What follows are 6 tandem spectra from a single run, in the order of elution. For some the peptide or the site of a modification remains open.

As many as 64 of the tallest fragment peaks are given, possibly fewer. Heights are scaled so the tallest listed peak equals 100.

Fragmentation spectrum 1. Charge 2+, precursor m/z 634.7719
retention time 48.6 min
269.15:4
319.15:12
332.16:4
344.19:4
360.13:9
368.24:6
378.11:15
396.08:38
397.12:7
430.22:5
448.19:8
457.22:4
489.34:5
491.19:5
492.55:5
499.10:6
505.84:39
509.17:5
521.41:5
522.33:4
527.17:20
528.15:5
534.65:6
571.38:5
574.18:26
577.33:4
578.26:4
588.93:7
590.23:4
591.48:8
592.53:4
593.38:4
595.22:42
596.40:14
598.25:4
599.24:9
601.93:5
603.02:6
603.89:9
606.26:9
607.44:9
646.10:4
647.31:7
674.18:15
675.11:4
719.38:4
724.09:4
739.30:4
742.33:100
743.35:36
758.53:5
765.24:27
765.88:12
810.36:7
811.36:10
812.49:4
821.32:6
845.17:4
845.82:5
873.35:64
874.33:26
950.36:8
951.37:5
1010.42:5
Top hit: (+27.99)-TEHMFFEGSR, probability 65%; or T(+27.99)EHMFFEGSR, probability 25%
Localization is not certain.
Fragment annotation, assuming the first:
319.15 y3
378.11 b3-H2O
396.08 b3
397.12 b3 isotope
430.22 y4-H2O
448.19 y4
499.10 a4
505.84 y8^2
509.17 b4-H2O
527.17 b4
528.15 b4 isotope
577.33 y5-H2O
578.26 y5-NH3
595.22 y5
596.40 y5 isotope
674.18 b5
675.11 b5 isotope
742.33 y6
743.35 y6 isotope
821.32 b6
873.35 y7
874.33 y7 isotope
950.36 b7
951.37 b7 isotope
1010.42 y8

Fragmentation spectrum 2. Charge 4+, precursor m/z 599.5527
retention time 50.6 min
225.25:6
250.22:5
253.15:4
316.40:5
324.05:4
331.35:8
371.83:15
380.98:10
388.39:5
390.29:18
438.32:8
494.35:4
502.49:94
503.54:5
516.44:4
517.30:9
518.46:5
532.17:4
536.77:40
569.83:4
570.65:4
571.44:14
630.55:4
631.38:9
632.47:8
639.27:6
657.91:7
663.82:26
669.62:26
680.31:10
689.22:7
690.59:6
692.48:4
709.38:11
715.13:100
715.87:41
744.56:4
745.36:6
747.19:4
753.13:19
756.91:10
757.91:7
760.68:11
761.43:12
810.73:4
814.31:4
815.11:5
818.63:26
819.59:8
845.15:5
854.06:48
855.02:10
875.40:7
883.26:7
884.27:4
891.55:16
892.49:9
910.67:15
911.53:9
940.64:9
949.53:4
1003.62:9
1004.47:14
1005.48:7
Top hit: (+26.02)-LLHWISDNRETEDEDQLKK, probability 85%; or something else, probability 15%
Fragment annotation:
225.25 a2
253.15 b2
380.98 y6^2
388.39 y3
390.29 b3
438.32 y7^2
502.49 y12^3
516.44 y4
631.38 y5
669.62 y16^3
715.13 y17^3
753.13 y12^2 or y18^3
760.68 y6 or b12^2
818.63 b13^2
854.06 y14^2
875.40 y7
883.26 b14^2
891.55 b7
892.49 b7 isotope
910.67 y15^2
940.64 b15^2
1003.62 y16^2
1004.47 y8 or b16^2

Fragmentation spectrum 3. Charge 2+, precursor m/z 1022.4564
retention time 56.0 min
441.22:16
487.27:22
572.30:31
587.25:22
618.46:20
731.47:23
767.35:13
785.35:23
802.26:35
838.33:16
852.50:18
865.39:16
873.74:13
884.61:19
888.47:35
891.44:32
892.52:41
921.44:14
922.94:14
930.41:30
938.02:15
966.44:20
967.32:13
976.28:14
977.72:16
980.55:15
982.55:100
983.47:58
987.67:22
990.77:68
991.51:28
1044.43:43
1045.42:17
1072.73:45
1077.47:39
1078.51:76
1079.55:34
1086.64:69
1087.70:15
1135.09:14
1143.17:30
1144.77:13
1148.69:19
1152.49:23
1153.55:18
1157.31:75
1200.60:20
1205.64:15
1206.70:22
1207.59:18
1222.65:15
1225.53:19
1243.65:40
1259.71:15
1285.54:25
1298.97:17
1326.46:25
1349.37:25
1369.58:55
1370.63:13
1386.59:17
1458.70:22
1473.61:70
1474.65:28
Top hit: GETEEEYQWC(+57.02)IEQTLK via the M+1 peak, probability 80%; or something else, probability 20%
Fragment annotation:
618.46 y5
731.47 y6
838.33 b7
891.44 y7
966.44 b8
967.32 b8 isotope
1077.47 y8
1152.49 b9
1153.55 b9 isotope
1205.64 y9

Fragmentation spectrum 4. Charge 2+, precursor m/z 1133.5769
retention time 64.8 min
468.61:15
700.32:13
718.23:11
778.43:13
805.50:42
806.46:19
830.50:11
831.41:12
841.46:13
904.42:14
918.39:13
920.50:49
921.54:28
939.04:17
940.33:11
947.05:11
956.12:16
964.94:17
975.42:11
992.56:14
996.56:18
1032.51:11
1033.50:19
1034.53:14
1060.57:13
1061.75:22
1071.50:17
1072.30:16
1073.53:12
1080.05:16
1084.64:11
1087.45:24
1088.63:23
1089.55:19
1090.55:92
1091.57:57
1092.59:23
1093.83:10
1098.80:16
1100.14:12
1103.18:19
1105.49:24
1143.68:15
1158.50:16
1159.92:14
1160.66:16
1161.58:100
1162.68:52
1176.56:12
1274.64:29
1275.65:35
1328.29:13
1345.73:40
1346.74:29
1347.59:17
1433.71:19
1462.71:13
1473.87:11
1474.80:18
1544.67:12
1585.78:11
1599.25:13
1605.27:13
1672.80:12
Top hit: FQSGSSAQQAIAGLN(+0.98)GFNILNK, probability 75%; or FQSGSSAQQAIAGLNGFN(+0.98)ILNK, probability 5%; or something else, probability 20%
Localization is not certain.
Fragment annotation, assuming the first:
805.50 y7
806.46 y7 isotope
904.42 b9-NH3
920.50 y8
921.54 y8 isotope
975.42 b10-NH3
992.56 b10
1033.50 y9
1034.53 y9 isotope
1087.45 b11-H2O
1090.55 y10
1091.57 y10 isotope
1105.49 b11
1158.50 b12-H2O
1161.58 y11
1162.68 y11 isotope
1176.56 b12
1274.64 y12
1345.73 y13
1433.71 a15
1473.87 y14
1672.80 y16

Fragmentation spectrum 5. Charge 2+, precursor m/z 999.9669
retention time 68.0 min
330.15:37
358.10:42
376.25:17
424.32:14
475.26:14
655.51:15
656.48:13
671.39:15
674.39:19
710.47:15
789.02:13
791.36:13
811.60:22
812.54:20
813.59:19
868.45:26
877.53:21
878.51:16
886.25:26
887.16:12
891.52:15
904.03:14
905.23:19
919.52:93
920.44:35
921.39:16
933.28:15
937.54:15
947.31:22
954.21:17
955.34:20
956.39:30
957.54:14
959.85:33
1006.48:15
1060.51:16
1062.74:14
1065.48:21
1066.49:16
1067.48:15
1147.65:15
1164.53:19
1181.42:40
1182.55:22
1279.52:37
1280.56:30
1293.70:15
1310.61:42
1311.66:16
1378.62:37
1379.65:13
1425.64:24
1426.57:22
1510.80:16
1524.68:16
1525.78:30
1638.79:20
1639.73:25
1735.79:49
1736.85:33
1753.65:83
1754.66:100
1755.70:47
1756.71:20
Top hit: (+42.01)-WFVVDEFDRC(+57.02)LEDVK, probability 85%; or something else, probability 15%
Fragment annotation:
358.10 b2-H2O
376.25 b2
475.26 b3
671.39 b5-H2O
919.52 y7
920.44 y7 isotope
1164.53 y9-NH3
1181.42 y9
1182.55 y9 isotope
1310.61 y10
1311.66 y10 isotope
1378.62 b10-H2O
1379.65 b10-H2O isotope
1425.64 y11
1426.57 y11 isotope
1524.68 y12
1638.79 b12
1639.73 b12 isotope
1735.79 b13-H2O
1736.85 b13-H2O isotope
1753.65 b13
1754.66 b13 isotope

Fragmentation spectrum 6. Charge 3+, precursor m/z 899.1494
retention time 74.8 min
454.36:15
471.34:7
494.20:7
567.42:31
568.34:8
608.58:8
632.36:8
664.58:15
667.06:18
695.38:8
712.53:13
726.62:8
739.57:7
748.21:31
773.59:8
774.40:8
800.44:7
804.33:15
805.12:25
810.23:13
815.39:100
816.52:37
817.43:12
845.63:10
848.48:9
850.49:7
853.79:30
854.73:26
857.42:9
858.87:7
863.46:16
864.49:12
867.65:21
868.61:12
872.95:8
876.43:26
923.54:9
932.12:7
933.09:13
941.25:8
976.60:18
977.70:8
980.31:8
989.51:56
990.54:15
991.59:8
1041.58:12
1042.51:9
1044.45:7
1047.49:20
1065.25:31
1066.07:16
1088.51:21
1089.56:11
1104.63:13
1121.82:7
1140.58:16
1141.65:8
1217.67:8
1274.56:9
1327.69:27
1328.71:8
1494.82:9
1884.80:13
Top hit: (+42.01)-LVAQLPQALSTC(+57.02)VAIVSSPSAQDGLK, probability 40%; or something else, probability 60%
Fragment annotation:
454.36 b4
567.42 b5
568.34 b5 isotope
664.58 b6
712.53 b13^2
748.21 b14^2
774.40 b7-H2O
804.33 b15^2
815.39 y8
816.52 y8 isotope
863.46 b8
932.12 b18-H2O^2
941.25 b18^2
976.60 b9
977.70 b9 isotope
989.51 y10
990.54 y10 isotope
1065.25 y21^2
1088.51 y11
1089.56 y11 isotope
1121.82 y22^2
1494.82 b14

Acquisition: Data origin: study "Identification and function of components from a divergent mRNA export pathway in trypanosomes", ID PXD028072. Taxon: Trypanosoma cruzi Dm28c. The sample: strain: Dm28c; treatment: pull-down bait TcSub2. Digestion protease: trypsin. For these measurements the instrument was LTQ Orbitrap XL ETD. Low-resolution MS/MS; allow 0.5 m/z on fragment masses.